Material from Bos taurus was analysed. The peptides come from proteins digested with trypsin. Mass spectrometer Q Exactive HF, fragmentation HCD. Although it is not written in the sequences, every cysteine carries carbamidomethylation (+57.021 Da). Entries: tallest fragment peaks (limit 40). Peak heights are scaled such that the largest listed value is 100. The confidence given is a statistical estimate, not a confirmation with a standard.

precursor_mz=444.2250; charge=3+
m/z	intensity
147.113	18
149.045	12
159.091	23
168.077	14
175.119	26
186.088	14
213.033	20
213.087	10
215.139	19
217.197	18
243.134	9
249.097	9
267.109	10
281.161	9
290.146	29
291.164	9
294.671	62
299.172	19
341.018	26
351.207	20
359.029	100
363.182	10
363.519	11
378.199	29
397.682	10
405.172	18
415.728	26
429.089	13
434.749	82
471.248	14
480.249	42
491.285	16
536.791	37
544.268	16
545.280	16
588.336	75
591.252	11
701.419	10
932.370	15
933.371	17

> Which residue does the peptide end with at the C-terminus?
Arginine, written R.

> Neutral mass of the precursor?
1329.653 Da, from (m/z − 1.00728) × 3.

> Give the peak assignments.
480.249,y8++
536.791,y9++
175.119,y1
415.728,y7++
351.207,y6++
471.248,y8-H2O++

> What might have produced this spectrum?
1. EELEEARDIAR 0.99

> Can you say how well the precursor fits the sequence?
Theory gives m/z 444.2248; the error is then +0.5 ppm.